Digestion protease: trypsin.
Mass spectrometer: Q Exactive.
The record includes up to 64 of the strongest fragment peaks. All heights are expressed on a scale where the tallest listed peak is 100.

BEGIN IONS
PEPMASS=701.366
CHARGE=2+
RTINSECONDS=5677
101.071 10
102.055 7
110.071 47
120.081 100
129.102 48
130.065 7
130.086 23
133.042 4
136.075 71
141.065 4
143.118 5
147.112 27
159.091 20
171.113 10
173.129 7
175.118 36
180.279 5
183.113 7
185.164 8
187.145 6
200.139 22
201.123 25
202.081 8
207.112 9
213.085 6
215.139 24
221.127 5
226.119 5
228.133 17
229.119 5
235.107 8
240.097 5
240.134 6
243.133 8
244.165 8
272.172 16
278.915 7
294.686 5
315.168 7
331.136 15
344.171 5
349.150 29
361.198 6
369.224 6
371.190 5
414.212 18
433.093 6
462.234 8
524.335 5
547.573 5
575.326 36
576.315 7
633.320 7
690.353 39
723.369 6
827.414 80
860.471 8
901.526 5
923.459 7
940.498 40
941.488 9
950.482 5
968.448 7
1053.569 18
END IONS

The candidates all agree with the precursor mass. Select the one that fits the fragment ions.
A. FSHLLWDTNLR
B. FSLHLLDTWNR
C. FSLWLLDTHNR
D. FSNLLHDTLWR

Answer: D
Series b and y, matched ions: 2 for A, 2 for B, 2 for C and 11 for D.

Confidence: 99%
Peak identities: 110.071 is imm(H), 120.081 is imm(F), 159.091 is imm(W), 175.118 is y1, 187.145 is int(TL-CO), 200.139 is int(NL-CO), 202.081 is int(SN), 207.112 is a2, 215.139 is int(TL), 228.133 is int(NL), 235.107 is b2, 315.168 is int(SNL), 331.136 is b3-H2O, 344.171 is y2-NH3, 349.150 is b3, 361.198 is y2, 414.212 is b7²⁺, 462.234 is b4, 575.326 is b5, 690.353 is y5, 827.414 is b7, 940.498 is y7, 1053.569 is y8